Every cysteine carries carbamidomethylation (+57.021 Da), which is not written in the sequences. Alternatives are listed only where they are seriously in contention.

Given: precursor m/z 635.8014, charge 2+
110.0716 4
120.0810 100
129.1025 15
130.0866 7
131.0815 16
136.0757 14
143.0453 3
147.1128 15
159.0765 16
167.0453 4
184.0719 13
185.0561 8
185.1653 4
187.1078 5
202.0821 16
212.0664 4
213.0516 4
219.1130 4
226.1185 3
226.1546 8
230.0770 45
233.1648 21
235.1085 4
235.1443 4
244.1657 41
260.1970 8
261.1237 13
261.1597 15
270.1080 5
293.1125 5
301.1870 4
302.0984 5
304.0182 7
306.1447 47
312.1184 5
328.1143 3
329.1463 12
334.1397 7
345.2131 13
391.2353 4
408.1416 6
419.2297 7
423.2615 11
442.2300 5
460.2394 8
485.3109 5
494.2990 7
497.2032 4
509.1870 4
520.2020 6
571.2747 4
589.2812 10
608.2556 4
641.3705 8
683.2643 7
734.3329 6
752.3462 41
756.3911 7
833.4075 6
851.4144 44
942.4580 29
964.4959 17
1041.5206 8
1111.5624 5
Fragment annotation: [(147.1128, "y1 +K"), (260.1970, "y2 +I"), (423.2615, "y3 +Y"), (494.2990, "y4 +A"), (641.3705, "y5 +F"), (756.3911, "y6 +D"), (942.4580, "y8 +GE"), (1041.5206, "y9 +V"), (230.0770, "b2 +ND"), (329.1463, "b3 +V"), (129.1025, "y1-H2O"), (130.0866, "y1-NH3"), (212.0664, "b2-H2O"), (213.0516, "b2-NH3"), (312.1184, "b3-NH3"), (497.2032, "b5-H2O"), (202.0821, "a2"), (302.0984, "int. GED"), (334.1397, "int. DFA"), (120.0810, "Imm-F"), (136.0757, "Imm-Y")]
Leading candidate: NDVGEDFAYIK
Confidence: near certain, 99%
Calculated monoisotopic mass: 1269.5877 Da | Matched intensity: 42% | Backbone bonds with an ion: 8 of 10 | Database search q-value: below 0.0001 | From protein: Lysine--tRNA ligase (lysS, A0AAI8MIZ1) | Measured neutral mass: 1269.588 Da | Order taken from the database: N1-D2, G4-E5

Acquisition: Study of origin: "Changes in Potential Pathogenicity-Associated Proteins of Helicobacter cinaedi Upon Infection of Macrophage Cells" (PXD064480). The sample derives from Helicobacter cinaedi CCUG 18818 = ATCC BAA-847. Digestion protease: trypsin. The peptides were measured on Q Exactive HF.